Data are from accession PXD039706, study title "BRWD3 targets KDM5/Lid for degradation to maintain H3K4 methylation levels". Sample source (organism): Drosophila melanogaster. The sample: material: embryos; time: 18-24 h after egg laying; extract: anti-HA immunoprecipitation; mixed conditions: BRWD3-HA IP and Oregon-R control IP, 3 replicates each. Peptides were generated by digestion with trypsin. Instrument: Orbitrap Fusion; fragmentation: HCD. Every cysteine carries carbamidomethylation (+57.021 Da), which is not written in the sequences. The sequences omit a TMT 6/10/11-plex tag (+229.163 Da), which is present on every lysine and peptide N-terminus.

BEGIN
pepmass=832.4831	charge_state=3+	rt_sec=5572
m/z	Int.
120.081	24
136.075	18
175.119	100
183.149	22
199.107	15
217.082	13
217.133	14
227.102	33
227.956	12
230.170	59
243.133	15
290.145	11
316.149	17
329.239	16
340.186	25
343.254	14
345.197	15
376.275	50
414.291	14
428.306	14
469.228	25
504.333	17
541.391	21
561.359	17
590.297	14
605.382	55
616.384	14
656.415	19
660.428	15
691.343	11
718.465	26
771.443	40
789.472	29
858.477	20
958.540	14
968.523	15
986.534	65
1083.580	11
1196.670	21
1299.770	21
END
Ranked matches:
  VVLDDSQPLPELELITQK (secure, 99%)
PTMs: only the fixed ones
Elemental formula: C107[13C]8H193N23[15N]2O35
Mass error: -1.0 ppm
Share of listed intensity explained: 61%
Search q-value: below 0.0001
Source protein: Titin (sls, Q9I7U4)
Position in protein: 6469-6486
Labelled peaks:
ion	m/z
y1	376.28
y2	504.33
y3	605.38
y4	718.47
y9	1299.77
b1	329.24
b2	428.31
b3	541.39
b4	656.42
b5	771.44
b6	858.48
b7	986.53
b8	1083.58
b9	1196.67
b7-H2O	968.52
a7	958.54
internal PE-CO	199.11
internal PE	227.10
internal EL	243.13
internal LPE	340.19
internal PELE	469.23
whole tag	230.17